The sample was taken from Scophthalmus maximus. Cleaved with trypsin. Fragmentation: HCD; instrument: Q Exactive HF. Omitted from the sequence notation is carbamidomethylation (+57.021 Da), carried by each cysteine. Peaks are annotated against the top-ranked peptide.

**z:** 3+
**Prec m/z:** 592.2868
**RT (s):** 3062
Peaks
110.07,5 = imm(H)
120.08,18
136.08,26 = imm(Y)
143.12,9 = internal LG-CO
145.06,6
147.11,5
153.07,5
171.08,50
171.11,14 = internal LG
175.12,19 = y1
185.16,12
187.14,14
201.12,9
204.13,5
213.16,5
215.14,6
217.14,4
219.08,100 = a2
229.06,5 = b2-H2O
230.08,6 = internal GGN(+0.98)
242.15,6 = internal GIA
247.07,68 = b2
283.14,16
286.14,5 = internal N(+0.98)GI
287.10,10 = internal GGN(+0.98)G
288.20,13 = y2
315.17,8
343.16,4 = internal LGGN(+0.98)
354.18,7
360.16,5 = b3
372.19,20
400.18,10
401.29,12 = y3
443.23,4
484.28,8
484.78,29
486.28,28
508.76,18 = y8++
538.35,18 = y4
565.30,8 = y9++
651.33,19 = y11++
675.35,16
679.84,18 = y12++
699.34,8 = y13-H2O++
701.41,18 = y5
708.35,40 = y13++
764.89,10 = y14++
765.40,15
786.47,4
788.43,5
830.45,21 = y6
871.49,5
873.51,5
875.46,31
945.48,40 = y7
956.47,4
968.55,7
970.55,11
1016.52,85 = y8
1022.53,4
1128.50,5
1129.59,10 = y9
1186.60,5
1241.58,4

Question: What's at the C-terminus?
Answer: That is arginine (R).

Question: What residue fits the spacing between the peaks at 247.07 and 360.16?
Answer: The observed gap, 113.09, agrees with the residue mass of leucine or isoleucine (L/I), 113.08.

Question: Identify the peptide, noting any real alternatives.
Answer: DMLGGN(+0.98)GIADEYHIIR, probable